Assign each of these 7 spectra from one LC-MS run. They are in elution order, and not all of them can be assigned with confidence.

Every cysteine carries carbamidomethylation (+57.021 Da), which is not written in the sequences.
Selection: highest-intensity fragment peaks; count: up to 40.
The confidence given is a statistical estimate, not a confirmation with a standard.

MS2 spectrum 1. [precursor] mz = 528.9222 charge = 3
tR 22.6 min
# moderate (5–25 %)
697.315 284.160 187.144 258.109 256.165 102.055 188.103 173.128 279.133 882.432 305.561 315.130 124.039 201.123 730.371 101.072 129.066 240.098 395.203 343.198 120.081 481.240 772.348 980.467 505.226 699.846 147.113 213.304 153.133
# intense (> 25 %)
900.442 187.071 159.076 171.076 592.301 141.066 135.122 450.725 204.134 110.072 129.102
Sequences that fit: unknown

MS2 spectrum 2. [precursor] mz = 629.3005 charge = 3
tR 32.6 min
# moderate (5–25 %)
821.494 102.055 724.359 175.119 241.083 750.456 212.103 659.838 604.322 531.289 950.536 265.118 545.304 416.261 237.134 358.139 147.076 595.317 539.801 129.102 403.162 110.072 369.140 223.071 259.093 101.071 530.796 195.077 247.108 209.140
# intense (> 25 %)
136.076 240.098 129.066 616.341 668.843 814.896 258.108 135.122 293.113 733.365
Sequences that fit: not identified

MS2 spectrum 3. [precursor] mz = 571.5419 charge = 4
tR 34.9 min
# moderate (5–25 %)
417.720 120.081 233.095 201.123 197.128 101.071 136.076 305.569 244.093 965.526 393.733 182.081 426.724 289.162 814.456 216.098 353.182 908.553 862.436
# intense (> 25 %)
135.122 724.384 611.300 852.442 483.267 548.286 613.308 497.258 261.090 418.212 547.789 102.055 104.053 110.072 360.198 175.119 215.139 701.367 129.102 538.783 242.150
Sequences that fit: unknown

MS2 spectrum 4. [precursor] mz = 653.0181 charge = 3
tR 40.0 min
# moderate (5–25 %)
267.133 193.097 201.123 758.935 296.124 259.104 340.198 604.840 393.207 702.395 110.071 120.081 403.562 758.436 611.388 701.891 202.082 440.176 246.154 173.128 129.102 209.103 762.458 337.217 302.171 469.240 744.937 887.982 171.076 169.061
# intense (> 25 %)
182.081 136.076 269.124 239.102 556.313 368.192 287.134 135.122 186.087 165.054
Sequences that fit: no confident match

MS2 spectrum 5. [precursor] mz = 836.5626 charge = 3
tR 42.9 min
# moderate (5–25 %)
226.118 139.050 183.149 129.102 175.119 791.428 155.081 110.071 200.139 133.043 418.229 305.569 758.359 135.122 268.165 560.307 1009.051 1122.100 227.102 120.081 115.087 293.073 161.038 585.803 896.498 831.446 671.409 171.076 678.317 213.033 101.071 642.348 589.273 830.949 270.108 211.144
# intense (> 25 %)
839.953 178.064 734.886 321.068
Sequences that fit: no reliable match

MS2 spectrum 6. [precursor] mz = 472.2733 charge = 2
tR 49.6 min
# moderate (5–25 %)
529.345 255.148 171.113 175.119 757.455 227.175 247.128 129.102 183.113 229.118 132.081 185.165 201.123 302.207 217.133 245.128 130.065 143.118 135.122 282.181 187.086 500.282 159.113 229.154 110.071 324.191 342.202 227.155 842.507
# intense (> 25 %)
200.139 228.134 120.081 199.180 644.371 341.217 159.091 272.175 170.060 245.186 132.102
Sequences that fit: not identified

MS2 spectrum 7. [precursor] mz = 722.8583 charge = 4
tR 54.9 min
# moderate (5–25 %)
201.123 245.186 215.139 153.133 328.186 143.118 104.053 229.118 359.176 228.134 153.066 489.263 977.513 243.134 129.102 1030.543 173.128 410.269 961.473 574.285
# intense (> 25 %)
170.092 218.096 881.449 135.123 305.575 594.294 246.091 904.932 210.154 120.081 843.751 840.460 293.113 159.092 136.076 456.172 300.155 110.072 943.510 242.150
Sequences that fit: unknown

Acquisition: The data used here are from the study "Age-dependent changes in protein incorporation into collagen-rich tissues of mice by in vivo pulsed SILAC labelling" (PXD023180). Taxon: Mus musculus. Bone/cartilage: DTT/IAA, 4 M GuHCl, trypsin; plasma and cryomilled skin: urea/SDS extraction, methanol/chloroform precipitation, trypsin; C18 SPE. Nano-LC (50 cm EASY-Spray, 60 min gradient) on Orbitrap Fusion Lumos or Q Exactive HF. Proteolytic enzyme: trypsin. The peptide ions were fragmented by HCD.